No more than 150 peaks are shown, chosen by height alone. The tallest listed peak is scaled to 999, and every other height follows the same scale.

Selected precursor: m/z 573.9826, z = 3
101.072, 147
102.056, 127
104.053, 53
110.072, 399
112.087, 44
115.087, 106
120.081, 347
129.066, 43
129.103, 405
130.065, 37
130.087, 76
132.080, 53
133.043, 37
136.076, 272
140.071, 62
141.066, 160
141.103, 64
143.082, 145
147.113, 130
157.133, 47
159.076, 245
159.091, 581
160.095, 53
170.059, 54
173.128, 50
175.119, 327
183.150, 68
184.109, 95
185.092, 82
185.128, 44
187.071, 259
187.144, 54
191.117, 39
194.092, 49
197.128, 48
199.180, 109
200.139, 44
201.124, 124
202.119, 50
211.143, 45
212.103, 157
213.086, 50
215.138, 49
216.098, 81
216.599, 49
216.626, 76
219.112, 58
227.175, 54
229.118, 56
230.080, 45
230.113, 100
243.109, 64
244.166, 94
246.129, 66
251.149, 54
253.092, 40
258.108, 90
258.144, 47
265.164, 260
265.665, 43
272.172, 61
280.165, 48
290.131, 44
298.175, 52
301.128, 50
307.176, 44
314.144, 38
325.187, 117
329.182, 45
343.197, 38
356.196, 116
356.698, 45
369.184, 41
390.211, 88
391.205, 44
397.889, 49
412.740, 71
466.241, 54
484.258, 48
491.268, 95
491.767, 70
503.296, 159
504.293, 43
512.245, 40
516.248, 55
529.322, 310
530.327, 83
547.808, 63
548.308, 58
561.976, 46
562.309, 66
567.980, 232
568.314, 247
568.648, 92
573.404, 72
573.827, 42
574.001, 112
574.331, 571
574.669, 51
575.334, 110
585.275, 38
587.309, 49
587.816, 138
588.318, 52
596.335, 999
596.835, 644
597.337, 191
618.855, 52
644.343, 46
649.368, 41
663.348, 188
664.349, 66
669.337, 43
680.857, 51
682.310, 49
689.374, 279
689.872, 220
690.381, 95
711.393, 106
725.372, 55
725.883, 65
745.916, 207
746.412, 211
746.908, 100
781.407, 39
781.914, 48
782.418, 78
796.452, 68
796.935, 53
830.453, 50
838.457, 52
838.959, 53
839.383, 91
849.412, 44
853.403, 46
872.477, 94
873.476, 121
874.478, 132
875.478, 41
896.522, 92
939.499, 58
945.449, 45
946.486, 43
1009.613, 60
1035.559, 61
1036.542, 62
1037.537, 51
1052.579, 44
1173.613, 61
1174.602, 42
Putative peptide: QTLWPLSIHDPTRR, 0.99
Modifications: none; Molecular formula: C77H122N24O21; Calculated monoisotopic mass: 1718.9216 Da; Mass error: +2.5 ppm; Backbone bonds with an ion: 9 of 13; Observed mass: 1718.926 Da; Order taken from the database: Q1-T2, S7-I8, P11-R13
What each peak is:
- y1, 175.119
- y4, 529.322
- y4(2+), 265.164
- y5, 644.343
- y6, 781.407
- y6(2+), 391.205
- y8(2+), 491.268
- y9(2+), 547.808
- y10(2+), 596.335
- y11(2+), 689.374
- y12(2+), 745.916
- b2, 230.113
- b3, 343.197
- y10-17(2+), 587.816
- y11-17(2+), 680.857
- b2-18, 212.103
- b2-17, 213.086
- b3-18, 325.187
- b10-18, 1173.613
- b10-18(2+), 587.309
- a1, 101.072
- a2, 202.119
- precursor-18(3+), 567.980
- internal LS-28, 173.128
- internal PL-28, 183.150
- internal TL-28, 187.144
- internal TL-18, 197.128
- internal LS, 201.124
- internal PL, 211.143
- internal TL, 215.138
- internal IH, 251.149
- internal HD, 253.092
- internal PLS-18, 280.165
- internal PLS, 298.175
- internal WPLS, 484.258
- internal PLSIHD, 663.348
- immonium H, 110.072
- immonium R-17, 112.087
- immonium W, 159.091
- immonium W iso1, 160.095
- y4(2+) iso1, 265.665
- y8(2+) iso1, 491.767
- y4 iso1, 530.327
- y9(2+) iso1, 548.308
- precursor-18(3+) iso1, 568.314
- precursor-18(3+) iso2, 568.648
- y10-17(2+) iso1, 588.318
- y10(2+) iso1, 596.835
- y10(2+) iso2, 597.337
- internal PLSIHD iso1, 664.349
- y11(2+) iso1, 689.872
- y12(2+) iso1, 746.412
- y12(2+) iso2, 746.908

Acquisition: The sample was sourced from Homo sapiens. The sample: material: brain tissue; clinical group: idiopathic Parkinson's disease. enzyme=trypsin. Acquired on Q Exactive HF with HCD.